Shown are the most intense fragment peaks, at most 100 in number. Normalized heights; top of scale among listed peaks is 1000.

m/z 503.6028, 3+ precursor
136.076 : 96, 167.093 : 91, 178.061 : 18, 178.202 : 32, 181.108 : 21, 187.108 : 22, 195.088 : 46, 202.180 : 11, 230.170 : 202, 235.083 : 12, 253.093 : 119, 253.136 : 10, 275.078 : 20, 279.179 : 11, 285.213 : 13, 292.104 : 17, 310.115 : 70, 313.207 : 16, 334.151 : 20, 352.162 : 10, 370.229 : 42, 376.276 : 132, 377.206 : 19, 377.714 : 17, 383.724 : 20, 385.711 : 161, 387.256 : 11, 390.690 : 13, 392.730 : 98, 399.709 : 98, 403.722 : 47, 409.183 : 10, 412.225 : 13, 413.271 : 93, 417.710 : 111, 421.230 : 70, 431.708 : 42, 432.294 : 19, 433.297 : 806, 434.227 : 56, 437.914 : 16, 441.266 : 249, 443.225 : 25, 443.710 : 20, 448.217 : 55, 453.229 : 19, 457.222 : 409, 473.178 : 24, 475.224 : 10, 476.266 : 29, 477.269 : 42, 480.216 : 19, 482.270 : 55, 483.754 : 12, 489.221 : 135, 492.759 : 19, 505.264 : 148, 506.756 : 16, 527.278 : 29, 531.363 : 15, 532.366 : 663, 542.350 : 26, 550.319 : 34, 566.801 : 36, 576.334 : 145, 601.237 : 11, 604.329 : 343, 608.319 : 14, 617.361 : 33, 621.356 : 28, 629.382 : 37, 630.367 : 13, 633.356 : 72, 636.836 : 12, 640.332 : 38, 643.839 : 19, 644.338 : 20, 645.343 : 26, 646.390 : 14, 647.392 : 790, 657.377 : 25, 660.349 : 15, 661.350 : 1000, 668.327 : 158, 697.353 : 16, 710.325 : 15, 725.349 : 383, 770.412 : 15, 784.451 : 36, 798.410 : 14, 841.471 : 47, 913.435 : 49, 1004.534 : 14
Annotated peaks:
- 376.28: y1+
- 433.30: y2+
- 532.37: y3+
- 647.39: y4+
- 784.45: y5+
- 392.73: y5++
- 841.47: y6+
- 1004.53: y7+
- 566.80: y9++
- 377.21: b1+
- 434.23: b2+
- 505.26: b3+
- 668.33: b4+
- 725.35: b5+
- 431.71: b6++
- 489.22: b7++
- 629.38: y4-H2O+
- 630.37: y4-NH3+
- 383.72: y5-H2O++
- 370.23: b2-CH4SO+
- 441.27: b3-CH4SO+
- 604.33: b4-CH4SO+
- 661.35: b5-CH4SO+
- 798.41: b6-CH4SO+
- 913.44: b7-CH4SO+
- 480.22: b7-H2O++
- 477.27: a3+
- 640.33: a4+
- 697.35: a5+
- 482.27: precursor-CH4SO+++
- 167.09: int(GH-CO)
- 195.09: int(GH)
- 253.09: int(HD)
- 310.12: int(GHD)
- 352.16: int(HDV)
- 409.18: int(GHDV)
- 473.18: int(YGHD)
- 136.08: imm(Y)
- 230.17: intact tag
ID: [+229.1629]-M[+15.9949]GAYGHDVGK[+229.1629] (confidence 99%)
Mods: a TMT 6/10/11-plex tag on the N-terminus, oxidation on M1 and a TMT 6/10/11-plex tag on K10
Molecular formula: C60[13C]8H107N15[15N]2O19S
Monoisotopic mass: 1507.7859 Da
Intensity explained: 75%
Bond coverage: 9 of 9
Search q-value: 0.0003
Source protein: Kynureninase (Kynu, Q9CXF0)
Measured neutral mass: 1507.787 Da
Order taken from the database: none

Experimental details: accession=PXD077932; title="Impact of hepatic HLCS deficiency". Source organism: Mus musculus. Study of how liver-specific loss of the biotin ligase Hlcs, which removes all biotin-dependent carboxylation, changes the liver proteome. Livers of 24 h fasted Hlcs floxed mice injected with eGFP (control) or iCre virus were pooled in one TMT 10-plex set and fractionated into 24 fractions. Sample conditions: run type: fraction series; material: liver; genotype: Hlcs floxed; time: 24 h fasted; tmt mix: eGFP-injected control and iCre-injected Hlcs liver knockout; fraction: 14. For digestion, trypsin was used. The mass spectrometer used was Orbitrap Fusion Lumos, with HCD as the fragmentation method.